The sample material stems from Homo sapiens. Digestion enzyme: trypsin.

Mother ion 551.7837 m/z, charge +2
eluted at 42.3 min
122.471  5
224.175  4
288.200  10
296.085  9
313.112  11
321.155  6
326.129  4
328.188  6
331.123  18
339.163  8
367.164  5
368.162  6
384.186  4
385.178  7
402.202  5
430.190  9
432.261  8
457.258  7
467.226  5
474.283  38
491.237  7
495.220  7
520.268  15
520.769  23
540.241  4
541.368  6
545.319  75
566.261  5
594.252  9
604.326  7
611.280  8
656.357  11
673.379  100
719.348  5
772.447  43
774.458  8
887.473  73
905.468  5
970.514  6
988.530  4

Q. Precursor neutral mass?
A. 1101.553 Da, calculated as (m/z − 1.00728) × 2.

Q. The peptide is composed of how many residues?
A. Peptide length = 9 residues.

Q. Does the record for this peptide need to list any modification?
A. Yes, it has carbamidomethylation on the N-terminus.

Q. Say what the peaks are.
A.
- y2 +IR, 288.200
- y3 +W, 474.283
- y4 +A, 545.319
- y5 +Q, 673.379
- y6 +V, 772.447
- y7 +D, 887.473
- y8 +T, 988.530
- b3 +[Carbamidomethyl]-GTD, 331.123
- b4 +V, 430.190
- y3-NH3, 457.258
- y5-NH3, 656.357
- y8-H2O, 970.514
- b3-H2O, 313.112
- b5-H2O, 540.241
- b6-H2O, 611.280

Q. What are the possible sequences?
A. [Carbamidomethyl]-GTDVQAWIR (fairly confident)

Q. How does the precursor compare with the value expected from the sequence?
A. Since the calculated m/z is 551.7856, the error works out to -3.5 ppm.

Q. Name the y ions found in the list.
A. y2, y3, y4, y5, y6, y7 and y8.

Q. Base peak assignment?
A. The ion y5 accounts for m/z 673.379: the last 5 residues (QAWIR), charge 1+.

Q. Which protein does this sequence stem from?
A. Lysozyme C (LYZ, P00698, Gallus gallus), residues 135 to 143.